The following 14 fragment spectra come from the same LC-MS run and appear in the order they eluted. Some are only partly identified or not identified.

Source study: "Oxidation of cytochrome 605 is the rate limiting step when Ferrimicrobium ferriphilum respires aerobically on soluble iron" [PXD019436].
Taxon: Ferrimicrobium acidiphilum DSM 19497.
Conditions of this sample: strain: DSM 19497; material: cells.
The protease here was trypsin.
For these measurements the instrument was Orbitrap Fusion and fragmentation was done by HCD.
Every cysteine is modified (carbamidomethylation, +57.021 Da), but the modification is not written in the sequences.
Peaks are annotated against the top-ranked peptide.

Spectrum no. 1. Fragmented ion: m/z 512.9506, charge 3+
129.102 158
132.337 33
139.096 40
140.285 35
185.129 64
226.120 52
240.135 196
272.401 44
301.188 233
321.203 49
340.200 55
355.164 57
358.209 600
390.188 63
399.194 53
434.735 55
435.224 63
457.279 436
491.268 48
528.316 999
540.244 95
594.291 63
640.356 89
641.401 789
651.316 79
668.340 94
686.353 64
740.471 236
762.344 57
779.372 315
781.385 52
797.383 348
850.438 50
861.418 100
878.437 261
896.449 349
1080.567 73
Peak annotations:
528.32 → y6
641.40 → y7
358.21 → y4
457.28 → y5
896.45 → b8
797.38 → b7
779.37 → b7-H2O
878.44 → b8-H2O
740.47 → y8
301.19 → y3
240.14 → b2-H2O
129.10 → y1-H2O
540.24 → internal-PQ(+0.98)QGQ
640.36 → y13++
651.32 → b6-H2O
1080.57 → b10
185.13 → internal-LA
390.19 → b7-H2O++
594.29 → b5-H2O
355.16 → internal-PQ(+0.98)Q
340.20 → y4-H2O
399.19 → b7++
321.20 → y7++
Assignment: EKPQ(+0.98)QGQVLAVGPGK, 0.40; else EKPQQ(+0.98)GQVLAVGPGK, 0.40; else EKPQQGQ(+0.98)VLAVGPGK, 0.15
Protein match: Co-chaperonin GroES (groS1, A0A0D8FX15)

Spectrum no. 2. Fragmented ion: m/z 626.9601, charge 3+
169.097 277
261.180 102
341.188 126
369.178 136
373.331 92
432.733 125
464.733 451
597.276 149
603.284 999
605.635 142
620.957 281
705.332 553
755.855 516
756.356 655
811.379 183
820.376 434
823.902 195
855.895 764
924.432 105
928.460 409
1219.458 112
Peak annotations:
603.28 → y17+++
855.90 → y16++
756.36 → y14++ iso1
705.33 → y13++
755.86 → y14++
464.73 → y8++
820.38 → y15++
928.46 → y8
620.96 → p-H2O+++
169.10 → b2
811.38 → y15-H2O++
369.18 → b4
432.73 → y8-CH4SO++
Assignment: APAQ(+0.98)TGQ(+0.98)ASHPPM(+15.99)TPVDR, 0.80; else something unlisted, 0.20

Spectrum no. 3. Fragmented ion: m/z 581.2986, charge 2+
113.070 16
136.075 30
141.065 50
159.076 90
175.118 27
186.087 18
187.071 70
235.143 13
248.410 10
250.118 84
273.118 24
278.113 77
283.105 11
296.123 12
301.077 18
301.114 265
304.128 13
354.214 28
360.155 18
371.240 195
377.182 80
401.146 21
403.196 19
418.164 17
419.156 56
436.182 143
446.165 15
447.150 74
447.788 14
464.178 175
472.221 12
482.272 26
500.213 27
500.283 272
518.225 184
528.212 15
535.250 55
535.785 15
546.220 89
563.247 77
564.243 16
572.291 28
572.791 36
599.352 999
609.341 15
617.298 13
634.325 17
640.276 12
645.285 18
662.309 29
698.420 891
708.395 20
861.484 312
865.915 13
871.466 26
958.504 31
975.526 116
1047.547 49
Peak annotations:
599.35 → y5
698.42 → y6
861.48 → y7
500.28 → y4
301.11 → b3
371.24 → y3
464.18 → b4
436.18 → a4
975.53 → y8
159.08 → a2
546.22 → b5-NH3
250.12 → internal-NY-CO
377.18 → internal-NYV
563.25 → b5
278.11 → internal-NY
447.15 → b4-NH3
187.07 → b2
535.25 → a5
572.79 → p-NH3++
958.50 → y8-NH3
136.08 → imm. Y
662.31 → b6
572.29 → p-H2O++
354.21 → y3-NH3
175.12 → y1
482.27 → y4-H2O
273.12 → a3
645.29 → b6-NH3
186.09 → internal-AN
446.17 → b4-H2O
283.11 → b3-H2O
Assignment: N(+0.98)ANYVVEPVR, 0.75; else something unlisted, 0.25

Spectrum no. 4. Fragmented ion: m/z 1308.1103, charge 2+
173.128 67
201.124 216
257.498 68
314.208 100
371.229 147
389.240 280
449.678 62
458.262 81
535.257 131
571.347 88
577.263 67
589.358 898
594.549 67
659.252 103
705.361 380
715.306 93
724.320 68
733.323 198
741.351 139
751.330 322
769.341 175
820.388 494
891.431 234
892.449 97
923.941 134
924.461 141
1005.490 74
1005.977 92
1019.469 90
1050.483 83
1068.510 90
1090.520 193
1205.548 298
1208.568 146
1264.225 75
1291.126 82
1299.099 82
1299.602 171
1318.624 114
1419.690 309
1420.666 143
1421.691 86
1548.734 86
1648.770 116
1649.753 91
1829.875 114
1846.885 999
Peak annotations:
1846.89 → y17
820.39 → y7
705.36 → y6
751.33 → b8-H2O
1419.69 → y13
1205.55 → y11
891.43 → y8
201.12 → b2
1090.52 → y10
769.34 → b8
1299.60 → p-NH3++
923.94 → y17++
535.26 → y4
1648.77 → y15
1318.62 → y12
1829.88 → y17-NH3
1019.47 → y9
1050.48 → b11-H2O
1299.10 → p-H2O++
1005.49 → y18++
173.13 → a2
Assignment: LSGSSSSYPTTQTLDAQAN(+0.98)GLCLDK, 0.99
Bond coverage: 13 of 24
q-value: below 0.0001
Protein match: Septum formation-related domain-containing protein (FEAC_27440, A0A0D8FRB0)

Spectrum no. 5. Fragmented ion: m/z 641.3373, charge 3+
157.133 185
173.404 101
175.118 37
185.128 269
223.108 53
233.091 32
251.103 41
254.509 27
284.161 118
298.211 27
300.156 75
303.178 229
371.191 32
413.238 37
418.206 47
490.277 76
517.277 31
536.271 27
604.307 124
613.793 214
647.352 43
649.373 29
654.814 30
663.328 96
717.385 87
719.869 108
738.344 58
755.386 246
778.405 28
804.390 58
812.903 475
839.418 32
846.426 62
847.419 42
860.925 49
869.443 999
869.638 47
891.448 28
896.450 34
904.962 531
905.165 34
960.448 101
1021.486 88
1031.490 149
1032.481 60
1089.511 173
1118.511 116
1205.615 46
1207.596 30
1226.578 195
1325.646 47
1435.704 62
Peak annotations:
869.44 → y15++
904.96 → y16++
812.90 → y14++
185.13 → b2
755.39 → y13++
303.18 → y2
613.79 → y10++
1226.58 → y10
157.13 → a2
1089.51 → y9
604.31 → y5
719.87 → y12++
663.33 → y11++
717.39 → y6
300.16 → internal-ALD
846.43 → y7
804.39 → y14-NH3++
860.93 → y15-NH3++
1325.65 → y11
418.21 → y3
1205.62 → b11
413.24 → b4
175.12 → y1
896.45 → y16-NH3++
371.19 → internal-ALDA
517.28 → y4
654.81 → y11-NH3++
298.21 → b3
Assignment: IALDALVHQ(+0.98)NELSVDQR, 0.60; else IALDALVHQN(+0.98)ELSVDQR, 0.40
Protein match: NAD-specific glutamate dehydrogenase (gdhB, A0A0D8FYP6)

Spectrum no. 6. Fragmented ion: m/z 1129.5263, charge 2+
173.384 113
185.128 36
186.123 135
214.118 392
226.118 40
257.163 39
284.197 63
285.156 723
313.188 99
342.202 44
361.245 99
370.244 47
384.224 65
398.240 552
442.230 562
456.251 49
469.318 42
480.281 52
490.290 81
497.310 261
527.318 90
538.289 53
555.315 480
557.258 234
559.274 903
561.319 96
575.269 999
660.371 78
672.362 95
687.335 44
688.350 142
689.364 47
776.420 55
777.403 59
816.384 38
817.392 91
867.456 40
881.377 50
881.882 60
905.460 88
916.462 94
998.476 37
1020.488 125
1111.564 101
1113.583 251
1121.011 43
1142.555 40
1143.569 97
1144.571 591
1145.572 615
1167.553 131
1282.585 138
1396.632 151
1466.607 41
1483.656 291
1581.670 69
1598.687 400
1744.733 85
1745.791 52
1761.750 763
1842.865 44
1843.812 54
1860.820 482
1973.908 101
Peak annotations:
575.27 → y10-H2O++
1761.75 → y15
285.16 → b3
398.24 → b4
1860.82 → y16
1598.69 → y14
214.12 → b2
1483.66 → y13
497.31 → b5
1396.63 → y12
1282.59 → y11
186.12 → a2
1167.55 → y10
1020.49 → y9
1973.91 → y17
361.25 → y3
561.32 → y5
672.36 → y6-NH3
905.46 → y8
1744.73 → y15-NH3
490.29 → y4
660.37 → b6
1581.67 → y14-NH3
284.20 → internal-VAI
881.88 → y15++ iso1
776.42 → y7
1843.81 → y16-NH3
480.28 → b5-NH3
881.38 → y15++
370.24 → a4
1121.01 → p-NH3++
469.32 → a5
257.16 → a3
185.13 → internal-AI
Assignment: NVAIVYDSNDFDQ(+0.98)SQAETLK, 0.55; else NVAIVYDSNDFDQSQ(+0.98)AETLK, 0.45
Protein match: Leucine-specific-binding protein (livK, A0A0D8FQH3)

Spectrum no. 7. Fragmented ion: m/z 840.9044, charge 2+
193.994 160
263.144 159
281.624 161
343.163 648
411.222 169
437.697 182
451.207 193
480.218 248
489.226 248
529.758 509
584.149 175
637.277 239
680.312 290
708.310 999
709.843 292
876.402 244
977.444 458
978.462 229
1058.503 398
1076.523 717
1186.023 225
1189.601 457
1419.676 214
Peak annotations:
708.31 → b9
1076.52 → b13
343.16 → internal-LND
529.76 → b13-H2O++
977.44 → b12
1189.60 → b14
1058.50 → b13-H2O
709.84 → b16++
680.31 → a9
489.23 → b12++
480.22 → b12-H2O++
876.40 → b11
637.28 → b8
451.21 → b6
263.14 → y2
Assignment: GHGAGAGEAPATVLNDIM, 0.90
Bond coverage: 8 of 17
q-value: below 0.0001
Protein match: Glutathione-independent formaldehyde dehydrogenase (fdhA, A0A0D8FW21)

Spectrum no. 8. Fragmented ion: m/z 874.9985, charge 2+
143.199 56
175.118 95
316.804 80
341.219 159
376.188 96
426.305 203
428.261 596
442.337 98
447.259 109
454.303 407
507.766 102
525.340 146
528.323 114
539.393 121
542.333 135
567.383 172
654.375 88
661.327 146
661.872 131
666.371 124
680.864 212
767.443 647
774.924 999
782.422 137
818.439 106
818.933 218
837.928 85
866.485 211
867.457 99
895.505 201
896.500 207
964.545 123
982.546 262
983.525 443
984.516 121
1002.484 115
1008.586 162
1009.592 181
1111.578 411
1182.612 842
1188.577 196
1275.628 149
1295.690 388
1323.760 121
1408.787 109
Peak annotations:
1182.61 → y11
767.44 → y7
428.26 → y4
983.53 → y9
1111.58 → y10
454.30 → b5
1295.69 → y12
982.55 → b10
866.49 → p-NH3++
896.50 → y8
426.31 → a5
567.38 → b6
341.22 → b4
964.55 → b10-H2O
539.39 → a6
1408.79 → y13
175.12 → y1
Assignment: LGVALIAQSQ(+0.98)PEIPGVR, 0.70; else LGVALIAQ(+0.98)SQPEIPGVR, 0.25
Protein match: Vegetative protein 296 (sufC2, A0A0D8FY49)

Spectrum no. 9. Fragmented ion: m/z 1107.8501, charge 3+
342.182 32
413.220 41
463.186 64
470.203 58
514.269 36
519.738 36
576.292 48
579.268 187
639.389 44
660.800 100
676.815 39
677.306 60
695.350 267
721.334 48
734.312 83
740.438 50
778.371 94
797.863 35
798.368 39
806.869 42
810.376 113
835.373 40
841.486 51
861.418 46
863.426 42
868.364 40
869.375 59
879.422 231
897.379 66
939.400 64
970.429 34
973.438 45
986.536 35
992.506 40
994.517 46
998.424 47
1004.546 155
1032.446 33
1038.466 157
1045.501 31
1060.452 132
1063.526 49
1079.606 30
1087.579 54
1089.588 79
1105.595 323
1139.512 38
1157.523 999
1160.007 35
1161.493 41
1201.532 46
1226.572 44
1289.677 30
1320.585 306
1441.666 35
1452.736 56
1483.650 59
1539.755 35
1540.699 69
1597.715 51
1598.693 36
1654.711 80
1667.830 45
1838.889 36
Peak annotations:
1157.52 → y11
1105.60 → b10
1320.59 → y12
695.35 → y7
579.27 → y11++
1004.55 → b9
1060.45 → y10
810.38 → y8
660.80 → y12++
1654.71 → y16
463.19 → internal-PSYD
1483.65 → y13
1452.74 → b13
1087.58 → b10-H2O
1597.72 → y15
841.49 → b8
740.44 → b7
576.29 → internal-PNGHAV
973.44 → y9
1667.83 → b16
639.39 → b6
413.22 → internal-PPFA
1139.51 → y11-H2O
514.27 → internal-PPFAT
1838.89 → b19
1539.76 → b14
986.54 → b9-H2O
342.18 → internal-PPF
1289.68 → b12
Assignment: LLPPFATTYTPSYSGAGGGYYPSYDPNGHAVT, 0.99
Bond coverage: 17 of 31
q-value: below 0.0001
Protein match: cytochrome-c oxidase (ctaC2, A0A0D8FR91)

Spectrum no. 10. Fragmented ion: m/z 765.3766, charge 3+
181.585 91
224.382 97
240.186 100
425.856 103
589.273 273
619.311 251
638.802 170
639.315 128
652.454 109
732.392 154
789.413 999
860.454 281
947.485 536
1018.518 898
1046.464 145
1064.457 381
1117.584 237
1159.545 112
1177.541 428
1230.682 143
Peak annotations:
789.41 → y7
1018.52 → y10
947.49 → y9
1177.54 → b11
1064.46 → b10
860.45 → y8
619.31 → y5
1117.58 → y11
732.39 → y6
1230.68 → y12
1159.55 → b11-H2O
Assignment: EGFTETEAAQLVASAGIEEVSR, 0.90
Bond coverage: 8 of 21
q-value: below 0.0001
Protein match: Succinate--CoA ligase [ADP-forming] subunit beta (sucC, A0A0D8FTE7)

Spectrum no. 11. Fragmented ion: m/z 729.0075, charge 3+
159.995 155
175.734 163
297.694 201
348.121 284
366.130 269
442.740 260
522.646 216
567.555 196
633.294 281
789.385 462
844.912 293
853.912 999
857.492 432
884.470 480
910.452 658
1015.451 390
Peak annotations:
853.91 → y14++
910.45 → y15++
789.39 → y13++
1015.45 → y8
844.91 → y14-H2O++
348.12 → b3-H2O
633.29 → y10++
366.13 → b3
Assignment: DSYLEALQHLQ(+0.98)ADFENYK, 0.70; else DSYLEALQHLQADFEN(+0.98)YK, 0.15; else something unlisted, 0.15
Protein match: Protein GrpE (grpE, A0A0D8FVC0)

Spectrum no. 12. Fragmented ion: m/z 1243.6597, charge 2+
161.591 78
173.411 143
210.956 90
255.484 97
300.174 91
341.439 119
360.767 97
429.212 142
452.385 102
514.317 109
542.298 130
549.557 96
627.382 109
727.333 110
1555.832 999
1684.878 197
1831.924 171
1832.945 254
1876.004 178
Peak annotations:
1555.83 → y15
1684.88 → y16
1831.92 → y17
429.21 → b3
542.30 → b4
300.17 → b2
Assignment: IWELLFEPVNANTLGLMAQ(+0.98)AVR, 0.35; else IWELLFEPVN(+0.98)ANTLGLMAQAVR, 0.25; else IWELLFEPVNAN(+0.98)TLGLMAQAVR, 0.20; else something unlisted, 0.20

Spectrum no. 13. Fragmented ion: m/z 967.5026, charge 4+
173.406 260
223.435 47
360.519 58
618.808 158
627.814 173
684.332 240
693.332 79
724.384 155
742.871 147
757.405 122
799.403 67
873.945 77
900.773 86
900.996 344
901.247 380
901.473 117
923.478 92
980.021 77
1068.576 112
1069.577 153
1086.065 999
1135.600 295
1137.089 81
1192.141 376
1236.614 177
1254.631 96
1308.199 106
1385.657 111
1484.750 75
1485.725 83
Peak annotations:
1086.07 → y20++
1192.14 → y22++
1135.60 → y21++
1236.61 → b13-H2O
724.38 → y20+++
757.41 → y21+++
1385.66 → b14
1254.63 → b13
923.48 → y17++
1485.73 → y13-H2O
873.95 → y16++
980.02 → y18++
1484.75 → b15
Assignment: TGIN(-17.03)GLSIADEVTMVIVPDLVTAATRPDGTIDLAMWK, 0.30; else something unlisted, 0.70

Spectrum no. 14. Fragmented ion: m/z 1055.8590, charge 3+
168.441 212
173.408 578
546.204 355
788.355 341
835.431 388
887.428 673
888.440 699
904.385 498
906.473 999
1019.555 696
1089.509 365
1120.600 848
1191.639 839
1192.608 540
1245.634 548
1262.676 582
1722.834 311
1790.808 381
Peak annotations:
906.47 → y8
1120.60 → y10
1191.64 → y11
888.44 → b9 iso1
1019.56 → y9
887.43 → b9
1262.68 → y12
835.43 → y7
1790.81 → b18
788.36 → b8
Assignment: MNVSN(+0.98)GALVSSLASDDLDLAATLAQEVNAFK, 0.70; else MN(+0.98)VSNGALVSSLASDDLDLAATLAQEVNAFK, 0.20
Protein match: 4-(Hydroxymethyl)benzenesulfonate dehydrogenase TsaD1 (tsaD1, A0A0D8FVS9)